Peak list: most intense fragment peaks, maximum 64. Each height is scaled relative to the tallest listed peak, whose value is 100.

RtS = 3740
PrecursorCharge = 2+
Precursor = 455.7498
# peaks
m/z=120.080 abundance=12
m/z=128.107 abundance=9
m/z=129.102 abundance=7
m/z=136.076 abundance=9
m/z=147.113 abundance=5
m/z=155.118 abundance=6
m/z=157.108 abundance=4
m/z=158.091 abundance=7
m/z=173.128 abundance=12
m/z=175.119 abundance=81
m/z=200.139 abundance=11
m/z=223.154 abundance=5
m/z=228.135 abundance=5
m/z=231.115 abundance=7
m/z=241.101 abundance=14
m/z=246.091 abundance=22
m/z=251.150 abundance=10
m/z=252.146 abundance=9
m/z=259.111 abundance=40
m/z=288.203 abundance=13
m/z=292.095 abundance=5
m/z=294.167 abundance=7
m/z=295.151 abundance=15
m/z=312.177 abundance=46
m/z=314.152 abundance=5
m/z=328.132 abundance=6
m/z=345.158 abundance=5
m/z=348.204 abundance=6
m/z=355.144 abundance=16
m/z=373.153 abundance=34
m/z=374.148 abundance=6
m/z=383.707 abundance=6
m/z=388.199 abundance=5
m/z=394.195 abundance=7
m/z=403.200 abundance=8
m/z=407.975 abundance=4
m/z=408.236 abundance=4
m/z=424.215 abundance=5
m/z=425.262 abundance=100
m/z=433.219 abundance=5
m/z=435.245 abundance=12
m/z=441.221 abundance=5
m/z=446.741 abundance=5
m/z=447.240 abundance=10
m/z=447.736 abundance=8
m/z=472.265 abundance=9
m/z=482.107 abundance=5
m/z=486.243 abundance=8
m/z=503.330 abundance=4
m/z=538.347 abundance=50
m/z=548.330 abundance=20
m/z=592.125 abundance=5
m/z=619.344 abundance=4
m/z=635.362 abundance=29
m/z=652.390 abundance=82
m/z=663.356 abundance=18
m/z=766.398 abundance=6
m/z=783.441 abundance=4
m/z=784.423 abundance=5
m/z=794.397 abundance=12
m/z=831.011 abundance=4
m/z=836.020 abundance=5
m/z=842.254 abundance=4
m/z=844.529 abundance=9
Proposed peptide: [Formyl]-VMNILHR
Posterior probability: 0.90
Mods: formylation on the N-terminus | Chemical formula: C39H67N13O10S | Monoisotopic mass: 909.4855 Da | Share of listed intensity explained: 70% | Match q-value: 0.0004 | Source protein: NADH-ubiquinone oxidoreductase 75 kDa subunit, mitochondrial (Ndufs1, Q91VD9) | Position in protein: 512-518 | Taxon: Mus musculus | Order not shown by the fragments: none
Fragment annotation:
m/z 157.11: y1-18
m/z 158.09: y1-17
m/z 175.12: y1
m/z 200.14: NI-28 internal
m/z 223.15: LH-28 internal
m/z 228.14: NI internal
m/z 231.12: a2
m/z 241.10: b2-18
m/z 246.09: MN internal
m/z 251.15: LH internal
m/z 259.11: b2
m/z 294.17: y2-18
m/z 295.15: y2-17
m/z 312.18: y2
m/z 345.16: a3
m/z 355.14: b3-18
m/z 373.15: b3
m/z 383.71: y6-17(2+)
m/z 408.24: y3-17
m/z 425.26: y3
m/z 446.74: precursor-18(2+)
m/z 447.24: precursor-17(2+)
m/z 486.24: b4
m/z 538.35: y4
m/z 635.36: y5-17
m/z 652.39: y5
m/z 766.40: y6-17
m/z 783.44: y6

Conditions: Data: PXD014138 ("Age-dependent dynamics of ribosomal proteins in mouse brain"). The sample analysed here came from Mus musculus. Recorded for this sample: strain: CD-1 IGS. The proteins underwent trypsin digestion. Run on Orbitrap Fusion.